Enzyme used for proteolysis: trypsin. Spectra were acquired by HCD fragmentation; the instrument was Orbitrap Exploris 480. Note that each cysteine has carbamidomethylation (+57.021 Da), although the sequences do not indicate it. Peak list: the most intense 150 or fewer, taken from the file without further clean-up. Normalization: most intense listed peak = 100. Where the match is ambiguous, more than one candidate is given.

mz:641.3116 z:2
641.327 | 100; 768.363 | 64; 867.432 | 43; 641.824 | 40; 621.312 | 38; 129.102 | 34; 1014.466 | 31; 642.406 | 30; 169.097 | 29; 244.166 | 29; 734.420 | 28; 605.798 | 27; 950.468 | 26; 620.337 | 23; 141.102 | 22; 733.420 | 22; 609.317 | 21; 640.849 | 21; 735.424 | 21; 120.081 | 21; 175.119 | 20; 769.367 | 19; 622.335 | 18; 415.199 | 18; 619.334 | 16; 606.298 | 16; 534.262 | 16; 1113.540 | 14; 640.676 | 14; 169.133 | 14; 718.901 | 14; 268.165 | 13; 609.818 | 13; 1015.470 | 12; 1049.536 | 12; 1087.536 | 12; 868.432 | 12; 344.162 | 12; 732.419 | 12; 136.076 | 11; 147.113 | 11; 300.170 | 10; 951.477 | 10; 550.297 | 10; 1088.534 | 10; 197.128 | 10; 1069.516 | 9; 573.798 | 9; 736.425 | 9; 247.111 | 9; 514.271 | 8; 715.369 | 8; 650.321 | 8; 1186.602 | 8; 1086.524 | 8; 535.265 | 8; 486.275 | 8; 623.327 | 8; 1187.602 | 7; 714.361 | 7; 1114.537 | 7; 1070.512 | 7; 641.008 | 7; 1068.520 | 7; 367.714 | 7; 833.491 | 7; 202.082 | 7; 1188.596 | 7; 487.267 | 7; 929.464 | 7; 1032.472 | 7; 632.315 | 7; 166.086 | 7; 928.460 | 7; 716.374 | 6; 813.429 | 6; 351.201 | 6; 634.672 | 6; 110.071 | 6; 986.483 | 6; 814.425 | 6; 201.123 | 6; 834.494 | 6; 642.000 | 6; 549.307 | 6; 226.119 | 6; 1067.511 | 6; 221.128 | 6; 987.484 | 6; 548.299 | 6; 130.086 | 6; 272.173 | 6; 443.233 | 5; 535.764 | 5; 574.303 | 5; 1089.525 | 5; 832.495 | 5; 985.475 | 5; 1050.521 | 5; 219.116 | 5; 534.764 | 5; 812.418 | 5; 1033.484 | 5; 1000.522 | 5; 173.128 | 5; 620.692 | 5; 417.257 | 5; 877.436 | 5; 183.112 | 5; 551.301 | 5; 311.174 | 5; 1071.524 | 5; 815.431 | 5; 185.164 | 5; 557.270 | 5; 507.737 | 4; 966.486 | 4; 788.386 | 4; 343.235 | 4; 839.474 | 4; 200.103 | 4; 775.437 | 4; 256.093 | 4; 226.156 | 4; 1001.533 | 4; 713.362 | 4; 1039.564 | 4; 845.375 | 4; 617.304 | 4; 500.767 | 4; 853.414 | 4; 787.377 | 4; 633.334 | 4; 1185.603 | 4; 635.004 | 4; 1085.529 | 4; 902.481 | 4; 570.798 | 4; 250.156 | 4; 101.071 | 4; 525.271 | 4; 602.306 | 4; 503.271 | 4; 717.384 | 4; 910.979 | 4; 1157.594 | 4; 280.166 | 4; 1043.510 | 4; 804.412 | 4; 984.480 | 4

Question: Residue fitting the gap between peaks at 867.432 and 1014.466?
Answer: Peak-to-peak difference 147.034; matches methionine (M) with oxidation, residue mass 147.035.

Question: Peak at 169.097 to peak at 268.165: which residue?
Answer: For a gap of 99.068, the match is valine (V), with residue mass 99.068.

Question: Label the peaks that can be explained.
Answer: 768.363 is y_7, 867.432 is y_8, 1014.466 is y_9, 169.097 is b_2, 605.798 is y_11^2, 950.468 is y_9-CH4SO, 141.102 is a_2, 609.317 is prec-CH4SO^2, 120.081 is Imm-F, 175.119 is y_1, 769.367 is y_7+i, 415.199 is b_4, 606.298 is y_11^2+i, 534.262 is y_5, 1113.540 is y_10, 268.165 is b_3, 609.818 is prec-CH4SO^2+i, 1015.470 is y_9+i, 1049.536 is y_10-CH4SO, 868.432 is y_8+i, 344.162 is internal-PVM[+15.9949], 951.477 is y_9-CH4SO+i, 573.798 is y_11-CH4SO^2, 514.271 is b_5, 535.265 is y_5+i, 486.275 is a_5, 1114.537 is y_10+i, 632.315 is prec-H2O^2, 351.201 is b_4-CH4SO, 443.233 is internal-PVM[+15.9949]V, 574.303 is y_11-CH4SO^2+i, 557.270 is y_10^2, 507.737 is y_9^2, 787.377 is b_8-H2O, 250.156 is b_3-H2O, 525.271 is y_10-CH4SO^2, 1043.510 is b_11-CH4SO

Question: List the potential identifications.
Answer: APVM[+15.9949]VFSGTNSR
Confidence: 0.90
Not ruled out: none

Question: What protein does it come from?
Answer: ribose-phosphate diphosphokinase (HMPREF2531_02219, A0A139LI78, Bacteroides intestinalis), residues 5 to 16.

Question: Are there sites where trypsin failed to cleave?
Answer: Count: 0.

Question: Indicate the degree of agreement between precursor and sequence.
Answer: By calculation the m/z is 641.3164, which means an error of -7.5 ppm.

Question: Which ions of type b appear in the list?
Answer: b2, b3, b4 and b5.